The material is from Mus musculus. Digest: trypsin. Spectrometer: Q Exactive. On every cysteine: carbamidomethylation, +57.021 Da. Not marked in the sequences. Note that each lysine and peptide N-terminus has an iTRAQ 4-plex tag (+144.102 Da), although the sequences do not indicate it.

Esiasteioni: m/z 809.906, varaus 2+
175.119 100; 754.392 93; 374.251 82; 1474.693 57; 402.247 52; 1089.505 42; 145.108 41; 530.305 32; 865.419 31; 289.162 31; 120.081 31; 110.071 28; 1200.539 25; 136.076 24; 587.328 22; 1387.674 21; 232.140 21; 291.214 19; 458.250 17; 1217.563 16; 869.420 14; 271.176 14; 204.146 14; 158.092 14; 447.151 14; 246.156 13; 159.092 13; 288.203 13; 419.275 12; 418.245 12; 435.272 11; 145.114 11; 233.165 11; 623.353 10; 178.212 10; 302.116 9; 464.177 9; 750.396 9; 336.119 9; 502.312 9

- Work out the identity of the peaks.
  y1 +R at 175.119; y2 +I at 288.203; y3 +F at 435.272; y5 +ST at 623.353; y6 +M at 754.392; y7 +D at 869.420; y9 +GY at 1089.505; y10 +Q at 1217.563; y12 +GL at 1387.674; b1 +S at 232.140; b2 +G at 289.162; b3 +L at 402.247; b4 +Q at 530.305; b5 +G at 587.328; b6 +Y at 750.396; b7 +D at 865.419; y1-NH3 at 158.092; y2-NH3 at 271.176; y3-NH3 at 418.245; y10-NH3 at 1200.539; a1 at 204.146; a3 at 374.251; a4 at 502.312; internal GYD at 336.119; internal QGYD at 464.177; imm(F) at 120.081; imm(Y) at 136.076; tag ion at 145.108

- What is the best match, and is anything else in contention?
  SGLQGYDMSTFIR (very high, 99%)

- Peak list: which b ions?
  b1, b2, b3, b4, b5, b6 and b7.

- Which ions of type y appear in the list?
  y1, y2, y3, y5, y6, y7, y9, y10 and y12.

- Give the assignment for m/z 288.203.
  At m/z 288.203 the ion is y2, which denotes the last 2 residues (IR), charge 1+.

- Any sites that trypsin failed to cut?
  None present.